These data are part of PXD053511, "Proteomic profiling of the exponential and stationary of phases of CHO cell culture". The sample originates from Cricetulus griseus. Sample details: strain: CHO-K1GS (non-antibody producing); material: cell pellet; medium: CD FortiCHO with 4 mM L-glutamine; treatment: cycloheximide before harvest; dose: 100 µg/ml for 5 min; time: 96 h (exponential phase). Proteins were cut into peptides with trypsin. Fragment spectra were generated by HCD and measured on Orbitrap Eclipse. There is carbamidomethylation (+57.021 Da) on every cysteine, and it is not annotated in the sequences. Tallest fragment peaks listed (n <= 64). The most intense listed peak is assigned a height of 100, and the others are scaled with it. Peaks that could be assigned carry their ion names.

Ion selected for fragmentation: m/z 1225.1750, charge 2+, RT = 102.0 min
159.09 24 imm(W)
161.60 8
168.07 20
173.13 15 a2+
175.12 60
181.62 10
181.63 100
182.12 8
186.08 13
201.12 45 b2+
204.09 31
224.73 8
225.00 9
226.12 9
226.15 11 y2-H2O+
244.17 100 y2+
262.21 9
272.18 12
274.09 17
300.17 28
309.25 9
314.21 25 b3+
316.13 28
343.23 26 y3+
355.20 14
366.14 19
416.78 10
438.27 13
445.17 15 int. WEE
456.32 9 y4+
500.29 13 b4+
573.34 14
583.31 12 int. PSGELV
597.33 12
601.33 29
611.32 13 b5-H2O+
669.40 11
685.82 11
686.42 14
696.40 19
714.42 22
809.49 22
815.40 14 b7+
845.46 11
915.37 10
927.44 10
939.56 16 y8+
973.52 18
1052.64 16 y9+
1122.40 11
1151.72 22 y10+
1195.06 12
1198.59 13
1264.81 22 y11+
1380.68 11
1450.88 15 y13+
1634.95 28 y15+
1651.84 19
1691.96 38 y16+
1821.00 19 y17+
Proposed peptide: TVIWEEGPSGELVIQQNLLVPK - 99%
Modified residues: none; Intensity explained: 42%; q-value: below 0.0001; Measured neutral mass: 2448.335 Da; Residues the ladder does not order: T1-V2, P8-S9, G10-E11, Q15-L18, P21-K22